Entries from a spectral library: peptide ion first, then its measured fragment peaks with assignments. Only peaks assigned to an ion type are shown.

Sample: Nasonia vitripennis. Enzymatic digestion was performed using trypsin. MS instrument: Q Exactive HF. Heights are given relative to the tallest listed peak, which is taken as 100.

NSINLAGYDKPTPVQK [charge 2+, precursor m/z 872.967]
-----
1. 1470.765/9 <b14>
2. 1430.762/49 <y13>
3. 1413.741/11 <y13-NH3>
4. 1316.720/28 <y12>
5. 1274.645/9 <b12>
6. 1257.632/5 <b12-H2O 13C>
7. 1256.633/4 <b12-H2O>
8. 1203.634/99 <y11>
9. 1185.621/5 <y11-H2O>
10. 1132.599/100 <y10>
11. 1115.581/7 <y10-NH3>
12. 1114.592/6 <y10-H2O>
13. 1075.571/20 <y9>
14. 912.513/22 <y8>
15. 864.451/21 <parent-NH3++>
16. 863.955/10 <parent-H2O++>
17. 833.410/4 <b8>
18. 815.944/11 <y15++>
19. 797.488/34 <y7>
20. 772.429/17 <y14++>
21. 715.884/19 <y13++>
22. 669.391/51 <y6>
23. 658.864/6 <y12++>
24. 653.331/4 <b7-NH3>
25. 652.370/5 <y6-NH3>
26. 651.383/7 <y6-H2O>
27. 613.331/9 <b6>
28. 602.321/6 <y11++>
29. 596.304/15 <b6-NH3>
30. 595.320/7 <b6-H2O>
31. 572.339/4 <y5>
32. 542.292/33 <b5>
33. 525.267/13 <b5-NH3>
34. 524.282/9 <b5-H2O>
35. 514.299/9 <a5>
36. 471.292/62 <y4>
37. 429.208/45 <b4>
38. 412.182/15 <b4-NH3>
39. 411.194/12 <b4-H2O>
40. 374.239/4 <y3>
41. 341.218/6 <internal INL>
42. 325.187/8 <internal PVQ>
43. 315.165/56 <b3>
44. 299.172/8 <internal NLA>
45. 297.155/38 <b3-H2O>
46. 287.171/10 <a3>
47. 275.171/21 <y2>
48. 258.144/24 <y2-NH3>
49. 257.160/16 <y2-H2O>
50. 228.134/25 <internal IN>
51. 202.082/49 <b2>
52. 200.139/10 <internal IN-CO>
53. 184.071/10 <b2-H2O>
54. 174.087/14 <a2>
55. 147.112/13 <y1>
56. 130.086/8 <y1-NH3>
57. 129.102/18 <y1-H2O>
-----
P(correct): 99%

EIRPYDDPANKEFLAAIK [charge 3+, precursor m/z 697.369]
-----
1. 1171.530/9 <b10>
2. 1104.629/4 <y10>
3. 1057.491/12 <b9>
4. 1033.597/10 <y9>
5. 1016.567/2 <y9-NH3>
6. 986.464/2 <b8>
7. 919.557/7 <y8>
8. 915.949/2 <b16++>
9. 889.402/100 <b7>
10. 880.428/3 <b15++>
11. 871.390/11 <b7-H2O>
12. 791.463/19 <y7>
13. 788.877/1 <b13++ 13C>
14. 788.380/1 <b13++>
15. 774.376/18 <b6>
16. 773.446/4 <y7-H2O>
17. 756.363/3 <b6-H2O>
18. 714.838/2 <b12++>
19. 706.327/2 <b12-NH3++>
20. 705.839/1 <b12-H2O++>
21. 691.687/4 <parent-NH3+++>
22. 691.364/4 <parent-H2O+++>
23. 662.427/11 <y6>
24. 659.357/5 <b5>
25. 658.862/2 <y12++>
26. 641.334/3 <b5-H2O>
27. 601.348/63 <y11++>
28. 592.840/5 <y11-NH3++>
29. 552.819/3 <y10++>
30. 529.253/1 <b9++>
31. 517.302/4 <y9++>
32. 515.351/2 <y5>
33. 493.731/4 <b8++>
34. 460.283/2 <y8++>
35. 411.236/1 <internal PANK>
36. 402.269/5 <y4>
37. 399.234/7 <b3>
38. 331.232/5 <y3>
39. 283.141/5 <internal PAN>
40. 260.196/11 <y2>
41. 242.186/2 <y2-H2O>
42. 215.139/6 <a2>
43. 185.128/2 <internal LA>
44. 169.097/2 <internal PA>
45. 157.133/1 <internal LA-CO>
46. 147.113/22 <y1>
-----
P(correct): 99%